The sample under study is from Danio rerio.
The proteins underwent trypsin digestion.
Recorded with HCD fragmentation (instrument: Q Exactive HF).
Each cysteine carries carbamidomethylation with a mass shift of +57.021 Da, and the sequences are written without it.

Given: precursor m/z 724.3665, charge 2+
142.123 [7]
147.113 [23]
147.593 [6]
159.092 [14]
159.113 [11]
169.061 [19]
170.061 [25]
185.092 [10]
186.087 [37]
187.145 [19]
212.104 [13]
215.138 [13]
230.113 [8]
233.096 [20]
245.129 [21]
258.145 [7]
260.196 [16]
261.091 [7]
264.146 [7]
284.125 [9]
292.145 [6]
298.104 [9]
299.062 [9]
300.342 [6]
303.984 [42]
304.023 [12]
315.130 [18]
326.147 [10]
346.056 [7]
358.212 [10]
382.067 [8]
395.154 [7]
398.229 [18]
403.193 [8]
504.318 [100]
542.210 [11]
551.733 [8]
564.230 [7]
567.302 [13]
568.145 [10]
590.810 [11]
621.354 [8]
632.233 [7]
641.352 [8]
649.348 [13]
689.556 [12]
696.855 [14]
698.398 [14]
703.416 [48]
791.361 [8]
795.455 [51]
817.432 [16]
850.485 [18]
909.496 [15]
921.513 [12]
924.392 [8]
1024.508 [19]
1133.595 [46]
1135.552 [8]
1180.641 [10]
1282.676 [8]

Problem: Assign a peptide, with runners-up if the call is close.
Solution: GQEPDAFPAFLQK (0.99)

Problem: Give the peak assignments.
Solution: 147.113 = y1, 169.061 = b2-NH3, 186.087 = b2, 258.145 = y2-NH3, 284.125 = internal PDA, 298.104 = b3-NH3, 315.130 = b3, 395.154 = b4-NH3, 567.302 = y10^2, 703.416 = y6, 850.485 = y7, 921.513 = y8, 1133.595 = y10

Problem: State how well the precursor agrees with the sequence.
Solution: Referenced to the computed m/z of 724.3644, the error is +2.8 ppm.

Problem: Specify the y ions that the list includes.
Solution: y1, y6, y7, y8 and y10.